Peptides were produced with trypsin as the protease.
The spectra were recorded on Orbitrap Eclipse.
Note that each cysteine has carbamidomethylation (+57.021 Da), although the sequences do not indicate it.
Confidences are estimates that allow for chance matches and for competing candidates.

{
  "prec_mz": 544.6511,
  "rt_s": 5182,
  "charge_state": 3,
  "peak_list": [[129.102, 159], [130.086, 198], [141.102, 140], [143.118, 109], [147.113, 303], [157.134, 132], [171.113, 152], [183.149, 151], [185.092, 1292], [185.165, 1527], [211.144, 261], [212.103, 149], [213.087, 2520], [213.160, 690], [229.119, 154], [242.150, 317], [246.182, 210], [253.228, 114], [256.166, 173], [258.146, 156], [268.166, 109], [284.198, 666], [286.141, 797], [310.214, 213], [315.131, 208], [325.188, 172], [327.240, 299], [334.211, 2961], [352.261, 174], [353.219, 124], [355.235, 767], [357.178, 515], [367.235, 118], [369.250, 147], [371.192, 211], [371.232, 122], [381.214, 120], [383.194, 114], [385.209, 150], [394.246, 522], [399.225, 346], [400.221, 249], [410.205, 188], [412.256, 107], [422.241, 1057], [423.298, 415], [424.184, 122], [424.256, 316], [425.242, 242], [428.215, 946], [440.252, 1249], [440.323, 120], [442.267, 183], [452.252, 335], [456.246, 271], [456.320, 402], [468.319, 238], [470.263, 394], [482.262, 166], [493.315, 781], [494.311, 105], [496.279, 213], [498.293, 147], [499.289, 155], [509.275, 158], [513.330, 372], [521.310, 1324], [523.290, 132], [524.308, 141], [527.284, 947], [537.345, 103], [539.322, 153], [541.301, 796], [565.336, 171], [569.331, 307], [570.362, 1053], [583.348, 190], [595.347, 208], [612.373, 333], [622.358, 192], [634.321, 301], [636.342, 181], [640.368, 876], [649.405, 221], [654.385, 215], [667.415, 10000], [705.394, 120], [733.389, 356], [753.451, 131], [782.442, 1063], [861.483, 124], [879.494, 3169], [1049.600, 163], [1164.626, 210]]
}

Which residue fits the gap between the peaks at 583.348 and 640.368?
The separation is 57.020, consistent with glycine (G) at residue mass 57.021.

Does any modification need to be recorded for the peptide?
No, nothing to report.

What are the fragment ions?
mz,ion
667.415,y7
879.494,y9
334.211,y7++
213.087,int PD
185.165,a2
521.310,int PGGPLV
185.092,int PD-CO
440.252,y9++
782.442,y8
422.241,int PGGPL
570.362,y6
640.368,b7
286.141,int IDG
355.235,b4
213.160,b2
284.198,b3
357.178,int AIDG
456.320,y4
399.225,int IDGL
612.373,a7
242.150,int VAA
147.113,y1
327.240,a4
211.144,int LP
468.319,b5
310.214,int PLV
371.192,int AAID
246.182,y2
1164.626,y12
130.086,y1-NH3
622.358,b7-H2O
583.348,b6
256.166,int AAI
325.188,int GGPL
565.336,b6-H2O
1049.600,y11
129.102,y1-H2O
229.119,int ID
171.113,int VA
183.149,int LP-CO
212.103,int PGG
753.451,b8
861.483,y9-H2O
424.184,int PDPGG
440.323,a5
367.235,int GPLV
383.194,int DGLP
143.118,int VA-CO
268.166,int GLP

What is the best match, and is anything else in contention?
LVAAIDGLPDPGGPLVK
Confidence: 0.99

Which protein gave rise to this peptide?
TPM domain-containing protein (KIW84_064017, A0A9D4WBK9, Pisum sativum), residues 226 to 242.